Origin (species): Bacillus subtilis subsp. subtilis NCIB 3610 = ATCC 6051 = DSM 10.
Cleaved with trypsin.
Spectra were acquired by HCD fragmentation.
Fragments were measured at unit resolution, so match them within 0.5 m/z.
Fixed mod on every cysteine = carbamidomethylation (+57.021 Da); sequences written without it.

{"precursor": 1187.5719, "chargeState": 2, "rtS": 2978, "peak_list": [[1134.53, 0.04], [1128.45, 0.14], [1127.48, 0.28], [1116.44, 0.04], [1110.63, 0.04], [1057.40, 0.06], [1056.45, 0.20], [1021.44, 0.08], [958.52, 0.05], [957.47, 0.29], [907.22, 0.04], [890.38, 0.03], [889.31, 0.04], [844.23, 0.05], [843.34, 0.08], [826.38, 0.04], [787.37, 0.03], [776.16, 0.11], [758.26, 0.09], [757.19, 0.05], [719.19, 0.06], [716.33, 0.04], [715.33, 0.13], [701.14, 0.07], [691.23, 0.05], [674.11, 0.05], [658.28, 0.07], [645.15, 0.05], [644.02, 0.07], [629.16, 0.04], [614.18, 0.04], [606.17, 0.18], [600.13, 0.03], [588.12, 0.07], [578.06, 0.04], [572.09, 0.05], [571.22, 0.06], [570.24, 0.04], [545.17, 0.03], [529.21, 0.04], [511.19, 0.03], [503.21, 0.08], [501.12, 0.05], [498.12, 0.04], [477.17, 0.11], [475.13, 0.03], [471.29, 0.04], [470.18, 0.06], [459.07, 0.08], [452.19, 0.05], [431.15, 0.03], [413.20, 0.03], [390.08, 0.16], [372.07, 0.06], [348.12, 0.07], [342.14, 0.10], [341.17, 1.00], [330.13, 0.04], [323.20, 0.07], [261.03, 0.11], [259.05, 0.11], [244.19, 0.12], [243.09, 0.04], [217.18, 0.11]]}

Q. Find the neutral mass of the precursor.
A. Neutral mass = 2 × (m/z − 1.00728) = 2373.129 Da.

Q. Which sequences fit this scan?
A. SEMEELGMGGILAVNQGSTEPPK
Chance of being right: 0.99

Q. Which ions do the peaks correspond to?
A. {"217.18": "b2", "244.19": "y2", "323.20": "y3-18", "330.13": "b3-18", "341.17": "y3", "348.12": "b3", "452.19": "y4-18", "459.07": "b4-18", "470.18": "y4", "477.17": "b4", "571.22": "y5", "588.12": "b5-18", "606.17": "b5", "658.28": "y6", "691.23": "a6", "715.33": "y7", "716.33": "y7 isotope", "719.19": "b6", "758.26": "b7-18", "776.16": "b7", "826.38": "y8-17", "843.34": "y8", "889.31": "b8-18", "907.22": "b8", "957.47": "y9", "958.52": "y9 isotope", "1021.44": "b10", "1056.45": "y10", "1057.40": "y10 isotope", "1116.44": "b11-18", "1127.48": "y11", "1128.45": "y11 isotope", "1134.53": "b11"}

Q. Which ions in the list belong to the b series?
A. b2, b3, b4, b5, b6, b7, b8, b10 and b11.

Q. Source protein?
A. Probable cytosol aminopeptidase (pepA, O32106), residues 218 to 240.